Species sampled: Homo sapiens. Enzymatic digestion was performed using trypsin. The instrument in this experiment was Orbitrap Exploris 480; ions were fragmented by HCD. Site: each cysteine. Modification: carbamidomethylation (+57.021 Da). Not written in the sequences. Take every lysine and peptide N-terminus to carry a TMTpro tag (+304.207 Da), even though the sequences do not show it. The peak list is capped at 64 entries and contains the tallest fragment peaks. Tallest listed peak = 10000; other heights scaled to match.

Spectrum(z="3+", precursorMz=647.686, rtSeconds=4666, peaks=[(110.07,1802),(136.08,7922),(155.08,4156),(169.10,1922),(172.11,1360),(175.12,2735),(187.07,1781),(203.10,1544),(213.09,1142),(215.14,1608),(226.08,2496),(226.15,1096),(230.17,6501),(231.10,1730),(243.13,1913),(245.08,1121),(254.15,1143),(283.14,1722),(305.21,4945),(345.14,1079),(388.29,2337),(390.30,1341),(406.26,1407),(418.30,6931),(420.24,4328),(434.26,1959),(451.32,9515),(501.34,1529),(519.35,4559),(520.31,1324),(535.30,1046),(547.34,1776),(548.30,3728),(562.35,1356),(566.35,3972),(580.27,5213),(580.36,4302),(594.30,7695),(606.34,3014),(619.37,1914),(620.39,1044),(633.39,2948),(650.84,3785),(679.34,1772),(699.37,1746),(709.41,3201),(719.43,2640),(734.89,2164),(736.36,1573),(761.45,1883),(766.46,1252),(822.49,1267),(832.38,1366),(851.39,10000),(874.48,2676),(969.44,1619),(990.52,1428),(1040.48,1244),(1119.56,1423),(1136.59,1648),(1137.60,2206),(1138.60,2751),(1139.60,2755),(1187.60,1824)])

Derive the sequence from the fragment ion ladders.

The precursor sits at m/z 647.686 with charge 3+, so the neutral mass is 1940.036 Da.

y series read C-terminus first; origin at water plus a proton (19.018):
y1 451.32: +432.30 = K(+304.21)
y2 580.36: +129.04 = E
y3 709.41: +129.05 = E
y4 822.49: +113.08 = L/I
The whole peptide (MH+) lies 1118.55 above the last y ion, matching an unread stretch

The b-ion series, read from the N-terminus, with a start of 1.007 (one proton):
b1 418.30: +417.29 = L/I with the terminal +304.21
b2 519.35: +101.05 = T
b3 633.39: +114.04 = N
b4 761.45: +128.06 = Q
b6 990.52: +229.07 = maybe D + N; order not shown
b7 1119.56: +129.04 = E

The steps fix LTNQ<229.07>ELEEK, where a mass stands for residues that they leave open. Each L may be isoleucine.

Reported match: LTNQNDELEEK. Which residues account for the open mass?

ND accounts for the 229.07 gap (calc. 229.070).
Total: 1940.035 Da calculated, 1940.036 Da from the precursor.

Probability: 0.99
Fragment annotation: 305.21 [cleaved tag], 390.30 [a1], 418.30 [b1], 451.32 [y1], 501.34 [b2-H2O], 519.35 [b2], 562.35 [y2-H2O], 580.36 [y2], 633.39 [b3], 709.41 [y3], 761.45 [b4], 822.49 [y4], 990.52 [b6], 1119.56 [b7]